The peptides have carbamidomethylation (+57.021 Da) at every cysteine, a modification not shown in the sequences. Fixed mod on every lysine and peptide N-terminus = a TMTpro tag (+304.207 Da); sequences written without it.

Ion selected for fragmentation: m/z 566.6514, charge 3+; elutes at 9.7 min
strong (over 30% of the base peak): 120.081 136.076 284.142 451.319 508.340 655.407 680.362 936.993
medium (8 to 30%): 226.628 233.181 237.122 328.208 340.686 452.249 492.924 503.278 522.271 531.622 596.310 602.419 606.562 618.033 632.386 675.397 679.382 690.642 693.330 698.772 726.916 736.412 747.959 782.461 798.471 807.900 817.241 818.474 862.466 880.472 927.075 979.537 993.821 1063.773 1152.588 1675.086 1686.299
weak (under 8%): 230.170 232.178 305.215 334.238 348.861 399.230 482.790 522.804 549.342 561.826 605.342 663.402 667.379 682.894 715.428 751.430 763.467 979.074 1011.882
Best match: M[Oxidation]DLVTYFGK, 0.99
Theoretical neutral mass: 1696.9355 Da
Precursor mass error: -1.9 ppm
Intensity explained: 44%
From protein: 2',3'-cyclic-nucleotide 3'-phosphodiesterase (CNP, P09543)
Residues: 236-244
Organism: Homo sapiens
Neutral mass: 1696.932 Da
Residues whose order the peaks leave open: D2-L3, V4-T5
Fragment assignments: 451.32 y1+, 508.34 y2+, 655.41 y3+, 328.21 y3++, 818.47 y4+, 452.25 b1+, 680.36 b3+, 880.47 b5+, 503.28 b2-CH4SO+, 715.43 b4-CH4SO+, 862.47 b5-H2O+, 979.54 b6-CH4SO+, 120.08 immonium F, 136.08 immonium Y, 305.22 cleaved tag

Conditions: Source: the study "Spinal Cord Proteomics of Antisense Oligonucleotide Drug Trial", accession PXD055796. Species of origin: Homo sapiens. Protein cleavage by trypsin. Run on Orbitrap Astral, fragmented with HCD.